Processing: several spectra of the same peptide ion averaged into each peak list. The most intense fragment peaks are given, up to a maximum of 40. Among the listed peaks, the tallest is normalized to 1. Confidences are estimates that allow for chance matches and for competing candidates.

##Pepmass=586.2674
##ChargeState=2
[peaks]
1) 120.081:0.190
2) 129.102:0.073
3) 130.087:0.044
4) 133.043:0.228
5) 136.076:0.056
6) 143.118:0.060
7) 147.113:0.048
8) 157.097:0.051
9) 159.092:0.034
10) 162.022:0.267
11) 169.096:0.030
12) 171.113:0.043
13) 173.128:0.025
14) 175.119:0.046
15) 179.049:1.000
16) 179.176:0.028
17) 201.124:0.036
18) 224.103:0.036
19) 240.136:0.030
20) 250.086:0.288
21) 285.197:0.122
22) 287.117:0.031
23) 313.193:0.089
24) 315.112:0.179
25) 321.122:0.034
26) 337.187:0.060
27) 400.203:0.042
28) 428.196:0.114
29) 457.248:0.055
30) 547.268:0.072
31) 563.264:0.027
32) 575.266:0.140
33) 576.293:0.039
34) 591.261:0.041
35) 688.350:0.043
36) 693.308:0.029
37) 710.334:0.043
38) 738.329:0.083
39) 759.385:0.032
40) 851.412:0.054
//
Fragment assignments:
imm. F	120.08
imm. C(cam)	133.04
imm. Y	136.08
y1	179.05
y2	250.09
int(PGC(+57.02))	315.11
y3	321.12
int(PGC(+57.02)L)	428.20
a5	563.26
int(PGC(+57.02)LF)	575.27
b5	591.26
int(PGC(+57.02)LFI)	688.35
a6	710.33
b6	738.33
b7	851.41
ID: YPGC(+57.02)LFIAAC(+57.02) [almost certain]
Chemical formula: C53H78N12O14S2
Calculated mass: 1170.5202 Da
Share of listed intensity explained: 64%
Organism: Escherichia coli

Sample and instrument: Source species: Escherichia coli. Precursors were fragmented using HCD.